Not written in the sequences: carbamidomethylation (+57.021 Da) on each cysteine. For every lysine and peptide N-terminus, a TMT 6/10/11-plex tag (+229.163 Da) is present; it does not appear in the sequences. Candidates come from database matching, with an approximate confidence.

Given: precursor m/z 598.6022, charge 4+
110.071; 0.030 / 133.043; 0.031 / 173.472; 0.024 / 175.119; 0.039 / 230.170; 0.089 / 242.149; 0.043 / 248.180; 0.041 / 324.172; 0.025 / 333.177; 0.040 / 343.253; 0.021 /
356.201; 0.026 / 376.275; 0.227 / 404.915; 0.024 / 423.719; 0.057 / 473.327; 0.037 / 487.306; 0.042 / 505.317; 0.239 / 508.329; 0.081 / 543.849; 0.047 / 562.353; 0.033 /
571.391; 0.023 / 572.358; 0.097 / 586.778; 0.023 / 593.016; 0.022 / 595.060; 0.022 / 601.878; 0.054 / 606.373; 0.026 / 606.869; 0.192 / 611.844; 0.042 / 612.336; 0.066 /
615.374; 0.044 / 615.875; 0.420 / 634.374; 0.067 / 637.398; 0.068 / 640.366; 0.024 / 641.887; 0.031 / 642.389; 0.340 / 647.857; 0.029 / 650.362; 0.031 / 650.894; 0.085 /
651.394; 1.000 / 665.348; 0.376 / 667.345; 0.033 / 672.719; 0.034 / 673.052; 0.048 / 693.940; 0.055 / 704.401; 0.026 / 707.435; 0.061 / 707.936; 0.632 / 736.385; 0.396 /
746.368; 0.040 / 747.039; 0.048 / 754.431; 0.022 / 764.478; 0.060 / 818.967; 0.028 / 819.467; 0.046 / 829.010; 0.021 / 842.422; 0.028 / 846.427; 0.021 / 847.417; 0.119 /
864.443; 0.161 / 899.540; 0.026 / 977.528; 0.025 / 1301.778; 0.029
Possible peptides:
* KVSIEAGSALIQACEK, probability 99%
Molecular formula: C96[13C]12H186N23[15N]3O31S | Share of listed intensity explained: 77% | From protein: NADH-ubiquinone oxidoreductase 78 kDa subunit, mitochondrial (CTHT_0005960, G0RYA1) | Protein positions: 49-64 | Protein's organism: Chaetomium thermophilum | Measured neutral mass: 2390.380 Da | Residues the ladder does not order: K1-E5
Identified fragments:
mz,ion
133.043,imm. C(cam)
230.170,cleaved tag
242.149,int(IQ)
324.172,y3-H2O++
333.177,y3++
376.275,y1+
423.719,y5-H2O++
487.306,y2-H2O+
505.317,y2+
508.329,b5++
543.849,b6++
572.358,b7++
606.869,b8-H2O++
615.875,b8++
642.389,b9-H2O++
651.394,b9++
665.348,y3+
707.936,b10++
736.385,y4+
764.478,b11++
846.427,y5-H2O+
847.417,y5-NH3+
864.443,y5+
977.528,y6+
1301.778,b9+

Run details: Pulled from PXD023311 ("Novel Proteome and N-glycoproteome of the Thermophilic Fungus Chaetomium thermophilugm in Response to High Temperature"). The analysed material came from Thermochaetoides thermophila. Proteolysis: trypsin. Fragment spectra were generated by HCD and measured on Q Exactive Plus.